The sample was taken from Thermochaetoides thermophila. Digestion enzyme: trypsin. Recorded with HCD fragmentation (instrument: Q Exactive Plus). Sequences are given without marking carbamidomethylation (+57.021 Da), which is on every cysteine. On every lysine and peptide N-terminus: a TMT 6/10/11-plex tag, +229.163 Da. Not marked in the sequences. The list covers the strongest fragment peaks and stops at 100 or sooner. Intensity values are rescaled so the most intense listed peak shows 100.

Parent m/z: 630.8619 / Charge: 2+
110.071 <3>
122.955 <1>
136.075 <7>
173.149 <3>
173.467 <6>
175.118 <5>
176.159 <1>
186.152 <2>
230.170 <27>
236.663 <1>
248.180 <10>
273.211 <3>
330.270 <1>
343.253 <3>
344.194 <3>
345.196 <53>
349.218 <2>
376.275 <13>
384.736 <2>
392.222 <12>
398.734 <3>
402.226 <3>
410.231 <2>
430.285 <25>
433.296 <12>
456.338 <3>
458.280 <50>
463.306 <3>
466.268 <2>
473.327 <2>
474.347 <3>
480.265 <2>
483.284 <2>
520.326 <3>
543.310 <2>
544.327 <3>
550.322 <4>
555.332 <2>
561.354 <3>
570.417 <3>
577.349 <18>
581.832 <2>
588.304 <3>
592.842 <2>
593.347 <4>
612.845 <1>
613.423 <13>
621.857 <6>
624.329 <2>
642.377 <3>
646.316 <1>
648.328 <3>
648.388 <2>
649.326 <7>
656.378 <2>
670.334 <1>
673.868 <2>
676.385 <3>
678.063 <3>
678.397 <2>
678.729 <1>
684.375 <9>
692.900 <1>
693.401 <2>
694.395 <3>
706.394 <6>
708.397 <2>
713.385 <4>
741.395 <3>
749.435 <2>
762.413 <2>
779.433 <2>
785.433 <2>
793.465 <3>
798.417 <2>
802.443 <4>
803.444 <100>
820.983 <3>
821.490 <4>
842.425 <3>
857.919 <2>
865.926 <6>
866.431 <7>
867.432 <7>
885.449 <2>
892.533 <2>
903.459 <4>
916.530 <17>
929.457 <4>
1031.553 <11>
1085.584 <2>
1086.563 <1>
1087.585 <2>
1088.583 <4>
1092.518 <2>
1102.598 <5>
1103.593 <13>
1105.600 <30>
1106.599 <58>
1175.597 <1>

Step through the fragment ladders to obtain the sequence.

The precursor has m/z 630.8619 and charge 2+, which gives a neutral mass of 1259.709 Da.

y series | from C-terminus | start H2O + H+ (19.018):
y1 376.275: +357.257 = K(+229.16)
y2 463.306: +87.031 = S
y3 520.326: +57.020 = G
y4 577.349: +57.023 = G
y5 706.394: +129.045 = E
y6 803.444: +97.050 = P
y7 916.530: +113.086 = L/I
Spacing between the final y ion and MH+: 344.19 = D with the terminal +229.16

b ladder as read from the N-terminus, with a proton (1.007) as the base:
b1 345.196: +344.189 = D with the terminal +229.16
b2 458.280: +113.084 = L/I
b3 555.332: +97.052 = P
b4 684.375: +129.043 = E
b5 741.395: +57.020 = G
b6 798.417: +57.022 = G
b7 885.449: +87.032 = S
The whole peptide (MH+ - H2O) lies 357.26 above the last b ion, matching K(+229.16)

DIPEGGSK, calculated mass 1259.713 Da, is the peptide that was matched. The ladders do not distinguish L from I.

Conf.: high
Peak labels:
230.170	intact tag
345.196	b1
376.275	y1
402.226	y6^2+
430.285	a2
458.280	b2
463.306	y2
520.326	y3
555.332	b3
577.349	y4
621.857	precursor-H2O^2+
656.378	a4
684.375	b4
706.394	y5
741.395	b5
785.433	y6-H2O
798.417	b6
803.444	y6
867.432	b7-H2O
885.449	b7
916.530	y7